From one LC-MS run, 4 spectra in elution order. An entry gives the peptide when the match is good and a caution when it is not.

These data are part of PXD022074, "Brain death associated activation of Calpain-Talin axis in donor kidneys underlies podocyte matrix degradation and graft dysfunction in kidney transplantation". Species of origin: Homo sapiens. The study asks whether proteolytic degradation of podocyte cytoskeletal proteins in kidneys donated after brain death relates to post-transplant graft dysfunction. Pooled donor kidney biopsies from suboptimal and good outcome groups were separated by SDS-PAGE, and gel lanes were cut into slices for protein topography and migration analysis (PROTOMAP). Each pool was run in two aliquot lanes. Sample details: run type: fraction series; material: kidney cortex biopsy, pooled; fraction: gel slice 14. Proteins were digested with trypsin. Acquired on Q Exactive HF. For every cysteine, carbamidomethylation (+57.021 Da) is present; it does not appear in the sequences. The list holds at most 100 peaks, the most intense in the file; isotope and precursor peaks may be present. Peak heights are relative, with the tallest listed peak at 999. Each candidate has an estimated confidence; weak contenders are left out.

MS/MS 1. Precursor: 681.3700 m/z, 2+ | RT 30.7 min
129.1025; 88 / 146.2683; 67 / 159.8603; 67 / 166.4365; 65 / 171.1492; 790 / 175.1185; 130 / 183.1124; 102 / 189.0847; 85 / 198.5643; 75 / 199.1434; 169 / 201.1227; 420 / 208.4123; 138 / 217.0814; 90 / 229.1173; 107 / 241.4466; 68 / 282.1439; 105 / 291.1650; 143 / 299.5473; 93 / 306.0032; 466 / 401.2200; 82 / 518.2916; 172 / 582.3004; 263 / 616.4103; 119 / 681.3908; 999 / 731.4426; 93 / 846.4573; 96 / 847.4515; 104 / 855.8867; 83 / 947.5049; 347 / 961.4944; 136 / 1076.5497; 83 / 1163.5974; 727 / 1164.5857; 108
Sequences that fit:
* VVSETN[+0.9840]DTKVLR - 99%
Marked peaks: 171.1492 [a2], 175.1185 [y1], 189.0847 [internal SE-CO], 199.1434 [b2], 217.0814 [internal SE], 582.3004 [y10^2], 616.4103 [y5], 731.4426 [y6], 846.4573 [y7], 947.5049 [y8], 1076.5497 [y9], 1163.5974 [y10]

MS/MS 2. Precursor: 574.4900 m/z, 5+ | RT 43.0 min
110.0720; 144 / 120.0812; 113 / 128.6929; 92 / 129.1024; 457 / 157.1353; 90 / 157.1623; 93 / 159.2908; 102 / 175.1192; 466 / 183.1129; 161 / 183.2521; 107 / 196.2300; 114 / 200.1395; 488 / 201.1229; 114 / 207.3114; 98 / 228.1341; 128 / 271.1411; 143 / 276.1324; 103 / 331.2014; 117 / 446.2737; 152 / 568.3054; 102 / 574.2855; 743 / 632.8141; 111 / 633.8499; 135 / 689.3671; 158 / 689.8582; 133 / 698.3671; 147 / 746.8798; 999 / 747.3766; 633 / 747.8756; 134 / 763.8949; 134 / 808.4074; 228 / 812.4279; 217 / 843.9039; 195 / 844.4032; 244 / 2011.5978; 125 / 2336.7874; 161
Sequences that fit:
* AQDRIVEVN[+0.9840]GVCMEGKQHGDVVSAIR - 60%
* AQDRIVEVNGVCMEGKQHGDVVSAIR with an M+1 precursor - 30%
The extra dalton could be deamidation or an isotope peak.
Marked peaks, taking the likeliest candidate: 110.0720 [Imm-H], 175.1192 [y1], 446.2737 [y4], 633.8499 [y12^2], 689.3671 [y13-H2O^2], 689.8582 [y13-NH3^2], 698.3671 [y13^2], 763.8949 [y14^2], 812.4279 [b7], 843.9039 [y15^2], 844.4032 [y15^2 isotope]

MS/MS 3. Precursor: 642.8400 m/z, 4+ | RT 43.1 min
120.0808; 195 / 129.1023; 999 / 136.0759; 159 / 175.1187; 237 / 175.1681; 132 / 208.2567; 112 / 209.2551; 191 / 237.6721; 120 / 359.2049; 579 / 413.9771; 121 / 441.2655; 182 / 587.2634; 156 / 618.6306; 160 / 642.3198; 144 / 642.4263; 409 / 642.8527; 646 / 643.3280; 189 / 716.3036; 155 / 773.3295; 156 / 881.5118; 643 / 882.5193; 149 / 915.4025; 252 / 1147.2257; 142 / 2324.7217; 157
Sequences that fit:
* RAACQEAQVFGN[+0.9840]QLIPPNAQVKK - 30%
* RAACQEAQVFGNQLIPPNAQVKK with an M+1 precursor - 20%
* RAACQEAQVFGNQ[+0.9840]LIPPNAQVKK - 10%
The extra dalton could be deamidation or an isotope peak.
Marked peaks, taking the likeliest candidate: 120.0808 [Imm-F], 129.1023 [y1-H2O], 441.2655 [y8^2], 587.2634 [b5], 716.3036 [b6], 881.5118 [y8], 882.5193 [y8 isotope], 915.4025 [b8]

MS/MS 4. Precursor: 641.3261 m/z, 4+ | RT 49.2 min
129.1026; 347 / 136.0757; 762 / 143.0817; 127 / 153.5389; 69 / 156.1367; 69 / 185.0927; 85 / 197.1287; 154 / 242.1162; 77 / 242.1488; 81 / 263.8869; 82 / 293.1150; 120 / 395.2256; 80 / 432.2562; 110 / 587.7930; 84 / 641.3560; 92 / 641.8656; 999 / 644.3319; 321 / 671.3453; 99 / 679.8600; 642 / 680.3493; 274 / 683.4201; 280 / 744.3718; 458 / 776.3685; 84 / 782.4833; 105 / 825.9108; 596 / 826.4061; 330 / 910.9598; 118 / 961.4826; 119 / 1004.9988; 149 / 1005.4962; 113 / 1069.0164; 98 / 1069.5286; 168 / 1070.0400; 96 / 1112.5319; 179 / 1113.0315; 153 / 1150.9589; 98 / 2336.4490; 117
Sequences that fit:
* AAVPSGASTGIYEALELRDNDKT[+27.9949]R - 45%
* AAVPSGASTGIYEALELRDNDK[+27.9949]TR - 40%
These differ only in where the modification sits.
Marked peaks, taking the likeliest candidate: 136.0757 [Imm-Y], 143.0817 [b2], 185.0927 [internal PS], 197.1287 [internal VP], 242.1488 [b3], 293.1150 [internal YE], 432.2562 [y3], 587.7930 [y9^2], 644.3319 [y10^2], 671.3453 [y11-NH3^2], 679.8600 [y11^2], 744.3718 [y12^2], 776.3685 [y6], 825.9108 [y13^2], 826.4061 [y13^2 isotope], 910.9598 [y15^2], 961.4826 [y16^2], 1004.9988 [y17^2], 1005.4962 [y17^2 isotope], 1069.0164 [y19^2], 1112.5319 [y20^2], 1113.0315 [y20^2 isotope]